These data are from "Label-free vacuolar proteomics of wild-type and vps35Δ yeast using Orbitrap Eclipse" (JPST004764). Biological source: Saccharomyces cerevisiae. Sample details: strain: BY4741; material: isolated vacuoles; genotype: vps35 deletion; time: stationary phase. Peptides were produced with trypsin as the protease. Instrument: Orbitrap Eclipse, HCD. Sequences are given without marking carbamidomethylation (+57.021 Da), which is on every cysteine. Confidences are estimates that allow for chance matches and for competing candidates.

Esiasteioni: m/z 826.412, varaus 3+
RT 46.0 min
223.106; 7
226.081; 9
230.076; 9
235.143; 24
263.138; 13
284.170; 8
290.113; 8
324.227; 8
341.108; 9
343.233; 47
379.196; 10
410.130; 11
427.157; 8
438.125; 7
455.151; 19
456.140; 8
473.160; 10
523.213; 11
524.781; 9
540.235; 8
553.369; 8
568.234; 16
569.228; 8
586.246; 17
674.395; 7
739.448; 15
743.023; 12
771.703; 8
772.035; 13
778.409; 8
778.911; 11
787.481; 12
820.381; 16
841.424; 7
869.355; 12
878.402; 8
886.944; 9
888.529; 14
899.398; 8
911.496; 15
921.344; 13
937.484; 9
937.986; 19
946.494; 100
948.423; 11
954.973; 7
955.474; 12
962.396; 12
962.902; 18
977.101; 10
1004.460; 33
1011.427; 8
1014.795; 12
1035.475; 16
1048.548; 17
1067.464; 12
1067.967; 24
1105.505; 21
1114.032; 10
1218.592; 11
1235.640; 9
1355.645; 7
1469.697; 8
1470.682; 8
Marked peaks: 284.170 y2, 820.381 y6, 1004.460 y8, 1105.505 y9, 1218.592 y10, 1355.645 y11, 1469.697 y12, 841.424 y14²⁺, 946.494 y16²⁺, 473.160 b4, 586.246 b5, 937.484 y16-H2O²⁺, 937.986 y16-NH3²⁺, 226.081 b2-H2O, 341.108 b3-H2O, 455.151 b4-H2O, 456.140 b4-NH3, 568.234 b5-H2O, 324.227 int IPL, 674.395 int PLLVNH
Candidate sequences:
#1 ENDNIPLLVNHLTPSMNYQHK (firm, 99%)
PTMs: none
Formula: C108H169N31O34S
Calculated mass: 2476.2169 Da
Explained intensity: 39%
Bond coverage: 10 of 20
Protein match: Transmembrane 9 superfamily member 1 (EMP70, P32802)
Neutral mass: 2476.214 Da